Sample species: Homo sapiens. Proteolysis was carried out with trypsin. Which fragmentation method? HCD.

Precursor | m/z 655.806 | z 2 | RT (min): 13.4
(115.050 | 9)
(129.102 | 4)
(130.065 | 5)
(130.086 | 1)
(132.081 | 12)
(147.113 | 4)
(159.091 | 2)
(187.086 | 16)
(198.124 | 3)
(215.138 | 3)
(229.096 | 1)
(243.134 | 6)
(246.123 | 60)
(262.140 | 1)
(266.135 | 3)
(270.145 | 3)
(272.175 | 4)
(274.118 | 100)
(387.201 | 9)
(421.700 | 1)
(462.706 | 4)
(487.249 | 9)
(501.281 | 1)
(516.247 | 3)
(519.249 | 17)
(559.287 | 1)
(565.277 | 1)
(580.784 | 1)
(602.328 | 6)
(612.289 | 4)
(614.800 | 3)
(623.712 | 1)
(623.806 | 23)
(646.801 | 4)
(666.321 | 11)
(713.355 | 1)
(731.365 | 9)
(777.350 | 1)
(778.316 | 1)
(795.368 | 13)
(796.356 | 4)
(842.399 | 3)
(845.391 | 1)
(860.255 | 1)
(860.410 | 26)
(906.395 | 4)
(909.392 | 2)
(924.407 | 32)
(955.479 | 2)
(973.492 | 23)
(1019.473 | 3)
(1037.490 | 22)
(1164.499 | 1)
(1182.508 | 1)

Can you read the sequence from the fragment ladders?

The neutral mass calculated from the precursor m/z 655.806 and charge 2+ is 1309.597 Da.

y ladder (C-terminus first), start = water + proton (19.018):
y1 147.113: +128.095 = K
y2 262.140: +115.027 = D
y4 565.277: +303.137 = maybe M(+15.99) + R; order not shown
y5 666.321: +101.044 = T
y6 795.368: +129.047 = E
y7 924.407: +129.039 = E
y8 1037.490: +113.083 = L/I
Gap between the last y ion and the whole peptide (MH+): 273.11 = maybe C(+57.02) + L/I, or S + W; order not shown

The b-ion series, read from the N-terminus, with a start of 1.007 (one proton):
b2 274.118: +273.111 = maybe C(+57.02) + L/I, or S + W; order not shown
b3 387.201: +113.083 = L/I
b4 516.247: +129.046 = E
b? 1164.499: +648.252 = a gap, left open
End of the b ladder to MH+ - H2O: 128.10 = K

What the steps support is [273.111 Da]LEET[303.137 Da]DK; they leave the rest open. I and L are not distinguished.

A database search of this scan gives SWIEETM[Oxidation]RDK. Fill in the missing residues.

The gap of 273.111 is SW, calculated 273.111.
The gap of 303.137 is M[Oxidation]R, calculated 303.137.
Total: 1309.597 Da calculated, 1309.597 Da from the precursor.

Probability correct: 99%
Explained peaks: y1-H2O = 129.10, y1-NH3 = 130.09, y1 = 147.11, immonium W = 159.09, int(IE-CO) = 215.14, int(IE) = 243.13, a2 = 246.12, y2 = 262.14, b2 = 274.12, b3 = 387.20, y7^2+ = 462.71, y8-CH4SO^2+ = 487.25, b4 = 516.25, y8^2+ = 519.25, y4 = 565.28, y5-CH4SO = 602.33, y9^2+ = 612.29, parent-CH4SO^2+ = 623.81, parent-H2O^2+ = 646.80, y5 = 666.32, y6-CH4SO = 731.37, y6-H2O = 777.35, y6 = 795.37, y7-CH4SO = 860.41, y7-H2O = 906.40, y7 = 924.41, y8-CH4SO = 973.49, y8-H2O = 1019.47, y8 = 1037.49, b9 = 1164.50